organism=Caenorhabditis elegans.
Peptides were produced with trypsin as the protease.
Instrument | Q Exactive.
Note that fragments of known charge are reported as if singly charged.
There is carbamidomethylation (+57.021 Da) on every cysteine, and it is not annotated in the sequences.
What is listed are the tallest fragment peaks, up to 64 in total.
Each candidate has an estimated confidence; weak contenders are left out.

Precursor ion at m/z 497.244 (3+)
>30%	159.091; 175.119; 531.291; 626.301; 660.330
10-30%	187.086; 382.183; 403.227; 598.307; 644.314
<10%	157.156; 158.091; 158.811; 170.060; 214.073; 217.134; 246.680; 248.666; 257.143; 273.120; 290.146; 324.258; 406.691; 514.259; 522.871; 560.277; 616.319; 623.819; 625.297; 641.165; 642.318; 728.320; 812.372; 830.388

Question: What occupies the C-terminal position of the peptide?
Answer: R (arginine).

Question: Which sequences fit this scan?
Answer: ENRPFWEQLDR, probability 99%

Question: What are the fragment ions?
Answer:
| m/z | ion |
|---|---|
| 158.091 | y1-NH3 |
| 159.091 | imm(W) |
| 175.119 | y1 |
| 257.143 | y4-H2O++ |
| 273.120 | y2-NH3 |
| 290.146 | y2 |
| 382.183 | b3-H2O |
| 403.227 | y3 |
| 406.691 | b6-H2O++ |
| 514.259 | y4-NH3 |
| 531.291 | y4 |
| 616.319 | a5 |
| 623.819 | y9++ |
| 626.301 | b5-H2O |
| 642.318 | y5-H2O |
| 644.314 | b5 |
| 660.330 | y5 |
| 812.372 | b6-H2O |
| 830.388 | b6 |

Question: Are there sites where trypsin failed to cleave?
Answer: No missed sites.